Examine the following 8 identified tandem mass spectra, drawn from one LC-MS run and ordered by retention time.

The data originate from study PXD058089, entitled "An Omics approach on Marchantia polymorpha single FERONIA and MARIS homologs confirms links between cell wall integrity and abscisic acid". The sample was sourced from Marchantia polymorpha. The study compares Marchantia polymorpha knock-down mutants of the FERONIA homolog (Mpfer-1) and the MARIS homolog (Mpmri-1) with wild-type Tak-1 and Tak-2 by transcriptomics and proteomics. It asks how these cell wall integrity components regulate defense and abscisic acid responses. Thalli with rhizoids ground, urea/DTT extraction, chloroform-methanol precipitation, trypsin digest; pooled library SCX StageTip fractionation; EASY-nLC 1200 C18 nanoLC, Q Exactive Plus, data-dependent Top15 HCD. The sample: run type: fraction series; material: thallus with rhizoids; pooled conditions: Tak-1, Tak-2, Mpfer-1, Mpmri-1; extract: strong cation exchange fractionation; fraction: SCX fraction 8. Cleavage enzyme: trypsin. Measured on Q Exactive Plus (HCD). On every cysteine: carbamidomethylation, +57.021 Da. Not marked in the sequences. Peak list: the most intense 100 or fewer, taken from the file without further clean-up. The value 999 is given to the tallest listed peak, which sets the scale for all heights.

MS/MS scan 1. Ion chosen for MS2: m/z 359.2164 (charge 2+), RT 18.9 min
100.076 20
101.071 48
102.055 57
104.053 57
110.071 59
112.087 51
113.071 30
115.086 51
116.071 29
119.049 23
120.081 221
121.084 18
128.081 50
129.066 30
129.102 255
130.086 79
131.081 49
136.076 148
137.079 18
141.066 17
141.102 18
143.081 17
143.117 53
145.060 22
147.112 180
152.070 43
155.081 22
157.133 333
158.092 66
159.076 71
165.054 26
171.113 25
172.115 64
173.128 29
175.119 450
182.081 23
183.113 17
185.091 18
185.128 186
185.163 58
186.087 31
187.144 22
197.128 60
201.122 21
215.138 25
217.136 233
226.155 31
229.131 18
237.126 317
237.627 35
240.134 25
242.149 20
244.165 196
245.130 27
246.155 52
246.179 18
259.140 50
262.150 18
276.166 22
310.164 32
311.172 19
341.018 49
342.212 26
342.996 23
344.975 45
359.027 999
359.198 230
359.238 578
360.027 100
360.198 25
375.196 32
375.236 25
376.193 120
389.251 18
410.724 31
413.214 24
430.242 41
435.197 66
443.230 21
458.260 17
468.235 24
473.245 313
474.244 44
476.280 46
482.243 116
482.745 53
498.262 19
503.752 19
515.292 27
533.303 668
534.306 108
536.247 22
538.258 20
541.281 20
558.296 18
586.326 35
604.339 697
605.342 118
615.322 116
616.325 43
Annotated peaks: 175.119 = y1; 276.166 = y2; 389.251 = y3; 476.280 = y4; 533.303 = y5; 604.339 = y6; 185.128 = b2; 242.149 = b3; 158.092 = y1-NH3; 259.140 = y2-NH3; 515.292 = y5-H2O; 586.326 = y6-H2O; 311.172 = b4-H2O; 157.133 = a2; 112.087 = immonium R-NH3; 534.306 = y5 M+1; 605.342 = y6 M+1
Putative peptide: IAGSITR
Probability correct: 99%

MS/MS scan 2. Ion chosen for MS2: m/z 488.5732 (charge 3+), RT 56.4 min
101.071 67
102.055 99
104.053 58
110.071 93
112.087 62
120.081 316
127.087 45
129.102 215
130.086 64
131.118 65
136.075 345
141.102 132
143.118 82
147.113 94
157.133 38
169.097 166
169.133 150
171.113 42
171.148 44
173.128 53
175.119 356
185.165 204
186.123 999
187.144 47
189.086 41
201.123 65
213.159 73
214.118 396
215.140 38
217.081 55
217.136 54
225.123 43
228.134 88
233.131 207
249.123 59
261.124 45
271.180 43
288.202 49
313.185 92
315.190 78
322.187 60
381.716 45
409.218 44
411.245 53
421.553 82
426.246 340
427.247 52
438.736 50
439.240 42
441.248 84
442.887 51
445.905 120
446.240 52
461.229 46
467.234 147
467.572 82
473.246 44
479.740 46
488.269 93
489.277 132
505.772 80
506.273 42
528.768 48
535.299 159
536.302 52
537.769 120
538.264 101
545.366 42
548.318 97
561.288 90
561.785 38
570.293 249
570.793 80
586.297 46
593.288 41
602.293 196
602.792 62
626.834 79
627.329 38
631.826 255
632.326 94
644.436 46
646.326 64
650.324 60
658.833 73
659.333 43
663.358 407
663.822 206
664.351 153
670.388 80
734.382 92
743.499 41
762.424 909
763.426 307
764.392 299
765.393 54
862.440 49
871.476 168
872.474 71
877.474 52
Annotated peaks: 175.119 = y1; 271.180 = y4^2+; 670.388 = y5; 473.246 = y7^2+; 537.769 = y8^2+; 602.293 = y9^2+; 658.833 = y10^2+; 261.124 = b2; 411.245 = y3-NH3; 441.248 = y7-CH4SO^2+; 505.772 = y8-CH4SO^2+; 528.768 = y8-H2O^2+; 570.293 = y9-CH4SO^2+; 593.288 = y9-H2O^2+; 626.834 = y10-CH4SO^2+; 650.324 = y10-NH3^2+; 233.131 = a2; 467.234 = precursor-CH4SO^3+; 101.071 = immonium Q; 102.055 = immonium E; 104.053 = immonium M; 112.087 = immonium R-NH3; 467.572 = precursor-CH4SO^3+ M+1; 506.273 = y8-CH4SO^2+ M+1; 570.793 = y9-CH4SO^2+ M+1; 602.792 = y9^2+ M+1; 659.333 = y10^2+ M+1
Putative peptide: M[+15.9949]LEEM[+15.9949]QEIPRR
Probability correct: 90%

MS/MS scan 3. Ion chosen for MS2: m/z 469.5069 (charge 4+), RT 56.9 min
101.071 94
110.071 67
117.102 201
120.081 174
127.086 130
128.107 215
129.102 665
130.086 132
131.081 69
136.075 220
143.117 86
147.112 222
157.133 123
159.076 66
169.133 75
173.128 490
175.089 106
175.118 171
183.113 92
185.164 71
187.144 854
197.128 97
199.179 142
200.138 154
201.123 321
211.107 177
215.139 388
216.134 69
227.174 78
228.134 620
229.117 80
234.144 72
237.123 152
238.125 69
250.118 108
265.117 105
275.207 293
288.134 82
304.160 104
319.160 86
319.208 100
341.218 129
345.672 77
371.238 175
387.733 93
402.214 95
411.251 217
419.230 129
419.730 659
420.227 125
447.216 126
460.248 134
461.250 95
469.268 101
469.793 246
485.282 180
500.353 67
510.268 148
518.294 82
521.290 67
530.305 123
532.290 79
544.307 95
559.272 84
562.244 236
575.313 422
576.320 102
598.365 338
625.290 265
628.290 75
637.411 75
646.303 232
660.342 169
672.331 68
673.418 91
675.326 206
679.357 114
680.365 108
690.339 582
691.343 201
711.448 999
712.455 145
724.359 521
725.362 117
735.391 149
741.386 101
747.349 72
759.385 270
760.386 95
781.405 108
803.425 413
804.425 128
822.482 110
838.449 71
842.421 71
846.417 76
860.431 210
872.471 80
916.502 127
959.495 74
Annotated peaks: 147.112 = y1; 275.207 = y2; 518.294 = y5; 575.313 = y6; 690.339 = y7; 345.672 = y7^2+; 803.425 = y8; 402.214 = y8^2+; 916.502 = y9; 781.405 = y15^2+; 201.123 = b2; 759.385 = b7; 846.417 = b8; 959.495 = b9; 679.357 = b13^2+; 129.102 = y1-H2O; 130.086 = y1-NH3; 672.331 = y7-H2O; 183.113 = b2-H2O; 173.128 = a2; 576.320 = y6 M+1; 691.343 = y7 M+1; 760.386 = b7 M+1; 804.425 = y8 M+1
Putative peptide: VTISKDDSIILDGAGDKK
Probability correct: 99%
Likely co-fragmented peptide: VQLLNPVR, charge 2, m/z 469.79; its peaks: 175.118 = y1; 228.134 = b2; 341.218 = b3; 371.238 = y3; 485.282 = y4; 598.365 = y5; 711.448 = y6

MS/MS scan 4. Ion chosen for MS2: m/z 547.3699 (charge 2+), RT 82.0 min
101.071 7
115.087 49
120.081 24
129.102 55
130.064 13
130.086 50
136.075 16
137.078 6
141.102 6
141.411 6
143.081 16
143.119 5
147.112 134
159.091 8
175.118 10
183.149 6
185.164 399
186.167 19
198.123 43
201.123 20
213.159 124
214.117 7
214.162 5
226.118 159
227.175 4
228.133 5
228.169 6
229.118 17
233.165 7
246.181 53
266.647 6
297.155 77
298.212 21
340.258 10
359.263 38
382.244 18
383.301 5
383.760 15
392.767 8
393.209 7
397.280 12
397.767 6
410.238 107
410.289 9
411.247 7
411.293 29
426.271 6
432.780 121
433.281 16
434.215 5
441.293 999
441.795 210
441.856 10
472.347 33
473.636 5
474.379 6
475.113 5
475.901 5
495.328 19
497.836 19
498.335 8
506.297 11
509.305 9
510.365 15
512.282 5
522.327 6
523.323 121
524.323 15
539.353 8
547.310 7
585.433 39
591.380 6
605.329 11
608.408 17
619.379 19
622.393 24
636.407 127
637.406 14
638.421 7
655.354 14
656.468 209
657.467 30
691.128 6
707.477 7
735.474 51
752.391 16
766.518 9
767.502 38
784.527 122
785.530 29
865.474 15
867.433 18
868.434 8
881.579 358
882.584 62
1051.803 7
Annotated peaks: 147.112 = y1; 246.181 = y2; 359.263 = y3; 472.347 = y4; 585.433 = y5; 656.468 = y6; 784.527 = y7; 392.767 = y7^2+; 881.579 = y8; 441.293 = y8^2+; 497.836 = y9^2+; 213.159 = b2; 509.305 = b5; 622.393 = b6; 735.474 = b7; 129.102 = y1-H2O; 130.086 = y1-NH3; 228.169 = y2-H2O; 767.502 = y7-NH3; 432.780 = y8-NH3^2+; 185.164 = a2; 707.477 = a7; 198.123 = internal-PQ-CO; 226.118 = internal-PQ; 227.175 = internal-LI; 297.155 = internal-PQA; 298.212 = internal-ALI; 340.258 = internal-LIL; 410.238 = internal-LPQA; 411.293 = internal-ALIL; 426.271 = internal-QALI; 523.323 = internal-PQALI; 636.407 = internal-PQALIL; 101.071 = immonium Q; 186.167 = a2 M+1; 214.162 = b2 M+1; 433.281 = y8-NH3^2+ M+1; 441.795 = y8^2+ M+1; 498.335 = y9^2+ M+1; 524.323 = internal-PQALI M+1; 637.406 = internal-PQALIL M+1; 657.467 = y6 M+1; 785.530 = y7 M+1; 882.584 = y8 M+1
Putative peptide: VLPQALILVK
Probability correct: 99%

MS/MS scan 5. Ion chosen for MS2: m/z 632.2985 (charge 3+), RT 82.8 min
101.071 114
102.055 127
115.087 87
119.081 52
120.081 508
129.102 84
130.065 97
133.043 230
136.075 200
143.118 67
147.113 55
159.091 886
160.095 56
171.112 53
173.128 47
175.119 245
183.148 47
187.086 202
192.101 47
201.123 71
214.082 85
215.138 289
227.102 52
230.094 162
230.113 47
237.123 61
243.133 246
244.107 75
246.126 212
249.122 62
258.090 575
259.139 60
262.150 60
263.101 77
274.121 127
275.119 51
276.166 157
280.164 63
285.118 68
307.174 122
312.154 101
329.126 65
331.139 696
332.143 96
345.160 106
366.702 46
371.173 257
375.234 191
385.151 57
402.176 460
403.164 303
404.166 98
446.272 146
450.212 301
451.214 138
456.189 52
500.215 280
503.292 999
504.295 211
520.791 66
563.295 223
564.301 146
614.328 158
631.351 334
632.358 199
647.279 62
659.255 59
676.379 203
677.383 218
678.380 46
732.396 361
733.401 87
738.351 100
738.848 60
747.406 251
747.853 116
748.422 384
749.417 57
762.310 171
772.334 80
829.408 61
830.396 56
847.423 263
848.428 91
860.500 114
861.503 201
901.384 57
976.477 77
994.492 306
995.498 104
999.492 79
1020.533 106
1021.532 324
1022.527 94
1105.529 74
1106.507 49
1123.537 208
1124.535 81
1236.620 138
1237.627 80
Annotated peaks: 175.119 = y1; 276.166 = y2; 375.234 = y3; 446.272 = y4; 503.292 = y5; 732.396 = y7; 366.702 = y7^2+; 847.423 = y8; 994.492 = y9; 1123.537 = y10; 1236.620 = y11; 331.139 = b3; 402.176 = b4; 659.255 = b6; 772.334 = b7; 901.384 = b8; 259.139 = y2-NH3; 614.328 = y6-NH3; 307.174 = y6-H2O^2+; 829.408 = y8-H2O; 830.396 = y8-NH3; 976.477 = y9-H2O; 1105.529 = y10-H2O; 1106.507 = y10-NH3; 738.351 = y13-H2O^2+; 143.118 = internal-AV-CO; 171.112 = internal-AV; 173.128 = internal-VT-CO; 201.123 = internal-VT; 215.138 = internal-IE-CO; 230.094 = internal-PC-CO; 230.113 = internal-TQ; 243.133 = internal-IE; 244.107 = internal-GW; 246.126 = internal-CI-CO; 258.090 = internal-PC; 263.101 = internal-FD; 274.121 = internal-CI; 329.126 = internal-APC; 371.173 = internal-PCI; 385.151 = internal-CIE-H2O; 403.164 = internal-CIE; 500.215 = internal-PCIE; 647.279 = internal-PCIEF; 762.310 = internal-PCIEFD; 101.071 = immonium Q; 102.055 = immonium E; 120.081 = immonium F; 133.043 = immonium C(cam); 159.091 = immonium W; 160.095 = immonium W M+1; 332.143 = b3 M+1; 404.166 = internal-CIE M+1; 504.295 = y5 M+1; 733.401 = y7 M+1; 738.848 = y13-H2O^2+ M+1; 848.428 = y8 M+1; 995.498 = y9 M+1; 1124.535 = y10 M+1; 1237.627 = y11 M+1
Putative peptide: SGWAPCIEFDTQGAVTR
Probability correct: 99%

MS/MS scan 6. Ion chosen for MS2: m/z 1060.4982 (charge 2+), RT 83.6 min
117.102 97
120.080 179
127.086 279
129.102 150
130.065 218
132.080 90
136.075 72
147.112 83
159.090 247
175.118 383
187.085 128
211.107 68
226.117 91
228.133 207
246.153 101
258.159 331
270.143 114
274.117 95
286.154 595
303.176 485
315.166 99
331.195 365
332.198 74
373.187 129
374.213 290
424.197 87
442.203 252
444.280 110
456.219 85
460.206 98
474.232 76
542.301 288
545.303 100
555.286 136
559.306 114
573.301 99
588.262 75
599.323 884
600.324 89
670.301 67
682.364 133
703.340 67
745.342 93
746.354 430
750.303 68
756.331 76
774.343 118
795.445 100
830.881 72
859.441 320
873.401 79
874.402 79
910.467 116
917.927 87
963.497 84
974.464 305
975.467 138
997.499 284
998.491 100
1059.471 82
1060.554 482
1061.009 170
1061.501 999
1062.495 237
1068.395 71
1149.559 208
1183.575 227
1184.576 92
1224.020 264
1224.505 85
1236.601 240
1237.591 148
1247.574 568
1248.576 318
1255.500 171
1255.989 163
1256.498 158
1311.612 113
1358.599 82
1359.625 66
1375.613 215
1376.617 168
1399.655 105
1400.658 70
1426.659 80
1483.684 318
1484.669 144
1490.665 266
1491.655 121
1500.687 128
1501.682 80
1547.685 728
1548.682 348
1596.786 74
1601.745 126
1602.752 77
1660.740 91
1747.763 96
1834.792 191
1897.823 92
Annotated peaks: 175.118 = y1; 246.153 = y2; 303.176 = y3; 374.213 = y4; 542.301 = y6; 599.323 = y7; 746.354 = y8; 859.441 = y9; 974.464 = y10; 1247.574 = y12; 1375.613 = y13; 1490.665 = y14; 1547.685 = y15; 774.343 = y15^2+; 1660.740 = y16; 830.881 = y16^2+; 874.402 = y17^2+; 917.927 = y18^2+; 286.154 = b2; 373.187 = b3; 573.301 = b5; 745.342 = b7; 873.401 = b8; 682.364 = y8-CH4SO; 795.445 = y9-CH4SO; 910.467 = y10-CH4SO; 997.499 = y11-CH4SO; 1183.575 = y12-CH4SO; 1358.599 = y13-NH3; 1426.659 = y14-CH4SO; 1483.684 = y15-CH4SO; 442.203 = b4-H2O; 555.286 = b5-H2O; 258.159 = a2; 545.303 = a5; 226.117 = internal-GPA; 274.117 = internal-WS; 474.232 = internal-WSSL; 159.090 = immonium W; 600.324 = y7 M+1; 975.467 = y10 M+1; 1184.576 = y12-CH4SO M+1; 1248.576 = y12 M+1; 1376.617 = y13 M+1; 1548.682 = y15 M+1
Putative peptide: VWSSLGDQWSDLM[+15.9949]GPAAGAR
Probability correct: 99%

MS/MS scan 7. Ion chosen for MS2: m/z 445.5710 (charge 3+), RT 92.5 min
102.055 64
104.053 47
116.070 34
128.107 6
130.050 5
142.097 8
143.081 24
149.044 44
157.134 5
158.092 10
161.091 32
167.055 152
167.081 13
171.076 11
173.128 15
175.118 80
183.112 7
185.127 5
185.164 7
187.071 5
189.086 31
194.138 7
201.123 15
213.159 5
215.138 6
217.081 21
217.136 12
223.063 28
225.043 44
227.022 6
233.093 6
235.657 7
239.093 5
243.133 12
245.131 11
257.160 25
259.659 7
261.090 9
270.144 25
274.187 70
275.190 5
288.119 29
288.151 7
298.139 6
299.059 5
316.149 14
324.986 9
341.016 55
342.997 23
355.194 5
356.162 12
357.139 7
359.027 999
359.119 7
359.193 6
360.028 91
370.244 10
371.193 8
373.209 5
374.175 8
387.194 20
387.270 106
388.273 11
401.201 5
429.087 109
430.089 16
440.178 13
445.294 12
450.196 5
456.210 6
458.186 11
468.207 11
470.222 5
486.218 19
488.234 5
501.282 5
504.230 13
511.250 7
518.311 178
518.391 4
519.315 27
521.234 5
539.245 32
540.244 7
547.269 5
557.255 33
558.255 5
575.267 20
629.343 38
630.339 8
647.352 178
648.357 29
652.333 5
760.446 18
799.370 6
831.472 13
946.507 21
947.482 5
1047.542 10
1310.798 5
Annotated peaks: 175.118 = y1; 274.187 = y2; 387.270 = y3; 194.138 = y3^2+; 518.311 = y4; 259.659 = y4^2+; 647.352 = y5; 831.472 = y7; 946.507 = y8; 1047.542 = y9; 189.086 = b2; 288.151 = b3; 504.230 = b5; 575.267 = b6; 158.092 = y1-NH3; 257.160 = y2-NH3; 370.244 = y3-NH3; 501.282 = y4-NH3; 629.343 = y5-H2O; 171.076 = b2-H2O; 270.144 = b3-H2O; 371.193 = b4-H2O; 486.218 = b5-H2O; 557.255 = b6-H2O; 161.091 = a2; 547.269 = a6; 288.119 = internal-TDA; 298.139 = internal-VTD-H2O; 316.149 = internal-VTD; 356.162 = internal-LEM-H2O; 374.175 = internal-LEM; 401.201 = internal-TDAL; 102.055 = immonium E; 104.053 = immonium M; 275.190 = y2 M+1; 388.273 = y3 M+1; 519.315 = y4 M+1; 558.255 = b6-H2O M+1; 648.357 = y5 M+1
Putative peptide: STVTDALEMLVR
Probability correct: 99%

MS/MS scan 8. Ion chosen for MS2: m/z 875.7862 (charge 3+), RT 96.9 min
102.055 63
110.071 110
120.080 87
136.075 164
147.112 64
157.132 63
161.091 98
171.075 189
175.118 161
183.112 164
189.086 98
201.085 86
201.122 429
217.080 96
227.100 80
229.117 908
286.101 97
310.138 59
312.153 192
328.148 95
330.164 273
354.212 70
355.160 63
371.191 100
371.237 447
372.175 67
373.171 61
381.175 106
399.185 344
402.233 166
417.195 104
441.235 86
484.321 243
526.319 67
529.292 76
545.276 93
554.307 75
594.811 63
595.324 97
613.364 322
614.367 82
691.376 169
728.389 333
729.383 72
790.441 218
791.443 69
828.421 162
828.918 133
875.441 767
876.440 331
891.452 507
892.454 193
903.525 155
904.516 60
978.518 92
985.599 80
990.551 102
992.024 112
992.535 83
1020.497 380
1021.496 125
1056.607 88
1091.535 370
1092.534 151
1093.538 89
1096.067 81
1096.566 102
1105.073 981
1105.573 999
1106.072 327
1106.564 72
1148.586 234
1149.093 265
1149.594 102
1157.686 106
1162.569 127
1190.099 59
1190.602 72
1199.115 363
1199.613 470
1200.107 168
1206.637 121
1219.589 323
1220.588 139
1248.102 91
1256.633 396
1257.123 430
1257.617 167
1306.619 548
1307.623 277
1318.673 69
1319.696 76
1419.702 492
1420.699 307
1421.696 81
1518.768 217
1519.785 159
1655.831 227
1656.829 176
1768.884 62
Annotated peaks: 175.118 = y1; 371.237 = y3; 484.321 = y4; 613.364 = y5; 728.389 = y6; 891.452 = y7; 1020.497 = y8; 1091.535 = y9; 1162.569 = y10; 1219.589 = y11; 1306.619 = y12; 1419.702 = y13; 1518.768 = y14; 1655.831 = y15; 828.421 = y15^2+; 992.024 = y18^2+; 1105.073 = y20^2+; 1148.586 = y21^2+; 1199.115 = y22^2+; 1256.633 = y23^2+; 229.117 = b2; 330.164 = b3; 417.195 = b4; 1206.637 = b11; 354.212 = y3-NH3; 1096.067 = y20-H2O^2+; 1190.099 = y22-H2O^2+; 312.153 = b3-H2O; 399.185 = b4-H2O; 545.276 = b10-H2O^2+; 594.811 = b11-H2O^2+; 201.122 = a2; 161.091 = internal-TS-CO; 171.075 = internal-TS-H2O; 189.086 = internal-TS; 201.085 = internal-AE; 217.080 = internal-DT; 227.100 = internal-PE; 310.138 = internal-PET-H2O; 328.148 = internal-PET; 441.235 = internal-PETL; 691.376 = internal-PETLLH; 102.055 = immonium E; 110.071 = immonium H; 136.075 = immonium Y; 614.367 = y5 M+1; 828.918 = y15^2+ M+1; 892.454 = y7 M+1; 1021.496 = y8 M+1; 1092.534 = y9 M+1; 1093.538 = y9 M+2; 1096.566 = y20-H2O^2+ M+1; 1105.573 = y20^2+ M+1; 1106.072 = y20^2+ M+2; 1106.564 = y20^2+ M+3; 1149.093 = y21^2+ M+1; 1149.594 = y21^2+ M+2; 1190.602 = y22-H2O^2+ M+1; 1199.613 = y22^2+ M+1; 1200.107 = y22^2+ M+2; 1220.588 = y11 M+1; 1307.623 = y12 M+1; 1420.699 = y13 M+1; 1421.696 = y13 M+2; 1656.829 = y15 M+1
Putative peptide: IDTSPETLLHVLSGAAEYDELPVR
Probability correct: 99%